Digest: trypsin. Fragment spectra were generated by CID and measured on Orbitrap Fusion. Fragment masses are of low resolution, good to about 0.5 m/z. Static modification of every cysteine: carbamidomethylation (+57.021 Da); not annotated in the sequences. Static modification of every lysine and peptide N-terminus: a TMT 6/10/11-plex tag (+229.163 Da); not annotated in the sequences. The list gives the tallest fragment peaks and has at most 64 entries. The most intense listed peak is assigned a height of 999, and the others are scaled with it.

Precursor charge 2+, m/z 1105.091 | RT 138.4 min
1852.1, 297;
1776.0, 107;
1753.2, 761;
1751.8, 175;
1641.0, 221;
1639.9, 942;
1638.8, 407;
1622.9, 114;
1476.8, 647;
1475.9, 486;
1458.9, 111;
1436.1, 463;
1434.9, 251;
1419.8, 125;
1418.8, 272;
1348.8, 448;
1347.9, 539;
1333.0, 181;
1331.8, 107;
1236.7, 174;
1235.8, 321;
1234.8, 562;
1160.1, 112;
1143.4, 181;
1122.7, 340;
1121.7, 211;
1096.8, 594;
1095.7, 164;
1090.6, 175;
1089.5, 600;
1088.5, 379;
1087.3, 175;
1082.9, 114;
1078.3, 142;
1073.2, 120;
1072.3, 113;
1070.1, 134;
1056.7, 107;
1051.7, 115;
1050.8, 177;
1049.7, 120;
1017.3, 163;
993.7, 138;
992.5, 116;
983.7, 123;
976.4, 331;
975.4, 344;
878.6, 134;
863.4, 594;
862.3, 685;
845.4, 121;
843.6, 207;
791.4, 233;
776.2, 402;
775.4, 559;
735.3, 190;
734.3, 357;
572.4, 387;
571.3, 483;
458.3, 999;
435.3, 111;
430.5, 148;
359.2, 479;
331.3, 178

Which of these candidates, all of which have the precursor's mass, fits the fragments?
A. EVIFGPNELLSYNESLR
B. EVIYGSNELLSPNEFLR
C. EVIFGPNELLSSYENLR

Best fit: B
Matching the b and y ions to the spectrum gives 7 for A, 21 for B and 7 for C.

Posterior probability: 99%
Interpreted peaks: 435.3 [y3], 775.4 [y6], 862.3 [y7], 975.4 [y8], 1088.5 [y9], 1331.8 [y11], 1418.8 [y12], 1475.9 [y13], 1638.8 [y14], 1751.8 [y15], 359.2 [b1], 458.3 [b2], 571.3 [b3], 734.3 [b4], 791.4 [b5], 878.6 [b6], 992.5 [b7], 1121.7 [b8], 1234.8 [b9], 1347.9 [b10], 1434.9 [b11], 845.4 [y7-NH3], 331.3 [a1], 735.3 [b4 isotope], 1235.8 [b9 isotope], 1348.8 [b10 isotope], 1419.8 [y12 isotope]